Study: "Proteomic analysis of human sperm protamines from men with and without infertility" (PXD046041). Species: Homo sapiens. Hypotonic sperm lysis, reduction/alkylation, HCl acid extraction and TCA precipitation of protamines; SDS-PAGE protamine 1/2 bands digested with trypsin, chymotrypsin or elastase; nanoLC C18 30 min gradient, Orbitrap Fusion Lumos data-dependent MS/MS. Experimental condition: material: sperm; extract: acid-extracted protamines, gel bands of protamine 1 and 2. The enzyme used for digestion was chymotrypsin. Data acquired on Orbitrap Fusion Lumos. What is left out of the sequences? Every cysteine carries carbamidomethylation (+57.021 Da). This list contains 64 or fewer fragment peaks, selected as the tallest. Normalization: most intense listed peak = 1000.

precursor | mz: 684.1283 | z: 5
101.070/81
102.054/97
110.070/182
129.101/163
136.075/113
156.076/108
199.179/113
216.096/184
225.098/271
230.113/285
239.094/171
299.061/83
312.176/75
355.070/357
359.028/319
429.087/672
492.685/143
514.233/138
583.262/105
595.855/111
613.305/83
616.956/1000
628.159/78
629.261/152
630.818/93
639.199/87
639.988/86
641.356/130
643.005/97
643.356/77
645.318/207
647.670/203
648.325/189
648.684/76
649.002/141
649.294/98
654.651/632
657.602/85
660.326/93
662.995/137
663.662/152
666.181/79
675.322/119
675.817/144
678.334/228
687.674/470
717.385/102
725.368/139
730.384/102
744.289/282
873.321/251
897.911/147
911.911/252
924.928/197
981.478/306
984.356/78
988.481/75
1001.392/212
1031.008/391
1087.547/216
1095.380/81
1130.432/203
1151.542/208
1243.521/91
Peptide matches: {"SHEQKGRHQHGSHGGLDIVIIEQEDDSDRH": "90%"}
PTMs: none | Chemical formula: C140H218N50O51 | Monoisotopic mass: 3415.6002 Da | Precursor error: +1.4 ppm | Matched intensity: 48% | Cleavages seen: 14 of 29 | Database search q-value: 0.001 | From protein: Semenogelin-1 (SEMG1, P04279) | Taxon: Homo sapiens | Measured neutral mass: 3415.605 Da
Marked peaks: 101.07 = imm Q | 102.05 = imm E | 110.07 = imm H | 156.08 = y1 | 225.10 = b2 | 312.18 = y2 | 492.69 = y8-NH3++ | 514.23 = y4 | 613.31 = b10++ | 616.96 = b17+++ | 629.26 = y5 | 654.65 = b18+++ | 687.67 = b19+++ | 725.37 = b20+++ | 744.29 = y6 | 873.32 = y7 | 924.93 = b17++ | 981.48 = b18++ | 984.36 = y8-NH3 | 1001.39 = y8 | 1031.01 = b19++ | 1087.55 = b20++ | 1130.43 = y9 | 1243.52 = y10